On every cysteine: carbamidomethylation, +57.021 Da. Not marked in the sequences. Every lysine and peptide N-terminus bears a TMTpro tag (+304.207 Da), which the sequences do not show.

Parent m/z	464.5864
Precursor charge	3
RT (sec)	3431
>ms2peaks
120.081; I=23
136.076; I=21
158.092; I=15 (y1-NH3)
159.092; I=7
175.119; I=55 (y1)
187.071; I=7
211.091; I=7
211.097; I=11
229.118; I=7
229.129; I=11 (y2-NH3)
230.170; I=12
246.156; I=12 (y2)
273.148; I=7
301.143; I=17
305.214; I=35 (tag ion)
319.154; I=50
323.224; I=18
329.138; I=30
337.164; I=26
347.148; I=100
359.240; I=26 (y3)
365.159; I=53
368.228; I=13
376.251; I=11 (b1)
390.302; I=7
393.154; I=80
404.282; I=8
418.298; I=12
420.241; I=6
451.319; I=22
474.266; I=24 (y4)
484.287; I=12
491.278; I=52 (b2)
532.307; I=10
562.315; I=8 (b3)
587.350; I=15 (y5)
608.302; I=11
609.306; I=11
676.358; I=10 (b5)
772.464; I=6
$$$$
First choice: ADAGGELDLAR (confidence 99%)
Molecular formula: C52[13C]7H99N15[15N]2O21
Theoretical neutral mass: 1390.7377 Da
Precursor error: -0.2 ppm
Explained intensity: 32%
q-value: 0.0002
Protein: Acyl-coenzyme A thioesterase 2, mitochondrial (Acot2, O55171)
Protein's organism: Rattus norvegicus
Precursor neutral mass: 1390.737 Da

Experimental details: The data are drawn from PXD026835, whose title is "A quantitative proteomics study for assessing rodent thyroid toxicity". Sampled organism(s): Rattus norvegicus. The enzyme used for digestion was trypsin. Instrument = Q Exactive HF; fragmentation = HCD.